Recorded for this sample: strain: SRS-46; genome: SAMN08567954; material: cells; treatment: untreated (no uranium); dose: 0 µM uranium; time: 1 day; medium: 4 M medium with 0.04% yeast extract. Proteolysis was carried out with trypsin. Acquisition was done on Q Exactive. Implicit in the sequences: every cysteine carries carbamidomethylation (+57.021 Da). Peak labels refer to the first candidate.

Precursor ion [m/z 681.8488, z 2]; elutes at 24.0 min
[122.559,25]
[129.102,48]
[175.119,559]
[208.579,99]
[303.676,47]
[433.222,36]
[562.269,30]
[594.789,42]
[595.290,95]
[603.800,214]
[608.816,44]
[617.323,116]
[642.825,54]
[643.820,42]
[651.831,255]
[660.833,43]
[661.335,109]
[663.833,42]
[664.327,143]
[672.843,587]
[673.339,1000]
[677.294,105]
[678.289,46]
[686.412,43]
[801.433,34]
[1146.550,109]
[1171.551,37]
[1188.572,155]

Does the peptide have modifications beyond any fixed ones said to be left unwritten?
None to report.

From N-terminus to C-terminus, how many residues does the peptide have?
The peptide has 10 residues.

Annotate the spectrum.
y1 +R (175.119), y5 (686.412), y6 +D (801.433), y9^2 +FRE (617.323), b3 +EFR (433.222), b4 +E (562.269), b5 +D (677.294), b9 (1188.572), b9^2 (594.789), y9-NH3^2 (608.816), b9-NH3 (1171.551), precursor-H2O^2 (672.843), precursor-NH3^2 (673.339)

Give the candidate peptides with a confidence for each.
EFREDLNQRR (95%)

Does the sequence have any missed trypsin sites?
Cleavage did not occur after R3 and R9; the total is 2.

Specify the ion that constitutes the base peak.
The signal at m/z 673.339 corresponds to precursor-NH3^2, namely the whole peptide after loss of ammonia.

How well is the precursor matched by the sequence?
The mass error is +2.2 ppm, as the calculated m/z is 681.8473.

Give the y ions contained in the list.
y1, y5, y6 and y9.